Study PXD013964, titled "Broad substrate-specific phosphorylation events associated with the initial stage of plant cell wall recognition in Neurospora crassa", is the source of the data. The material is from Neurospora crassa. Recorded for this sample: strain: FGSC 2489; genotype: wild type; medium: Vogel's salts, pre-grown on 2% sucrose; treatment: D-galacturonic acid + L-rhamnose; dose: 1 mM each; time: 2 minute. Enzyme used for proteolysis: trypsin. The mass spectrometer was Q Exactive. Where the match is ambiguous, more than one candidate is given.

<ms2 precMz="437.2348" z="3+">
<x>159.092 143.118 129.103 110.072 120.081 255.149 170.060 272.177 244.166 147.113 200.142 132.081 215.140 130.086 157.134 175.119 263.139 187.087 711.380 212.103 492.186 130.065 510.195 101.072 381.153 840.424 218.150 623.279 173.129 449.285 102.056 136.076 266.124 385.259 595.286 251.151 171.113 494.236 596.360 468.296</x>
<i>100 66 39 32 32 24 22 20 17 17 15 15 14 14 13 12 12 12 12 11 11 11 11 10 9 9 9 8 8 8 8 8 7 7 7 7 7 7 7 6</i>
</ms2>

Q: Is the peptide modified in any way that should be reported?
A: No, there is none to report.

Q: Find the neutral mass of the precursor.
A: The expression (m/z − 1.00728) × 3 evaluates to 1308.683 Da.

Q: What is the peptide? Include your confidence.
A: GLWLEDGAHIAK - confident, 99%

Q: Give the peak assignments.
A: 102.056 = imm(E), 110.072 = imm(H), 129.103 = y1-H2O, 130.086 = y1-NH3, 143.118 = a2, 147.113 = y1, 159.092 = imm(W), 171.113 = b2, 200.142 = y2-H2O, 218.150 = y2, 251.151 = HI internal, 266.124 = GAH internal, 381.153 = DGAH internal, 468.296 = y4, 711.380 = y7, 840.424 = y8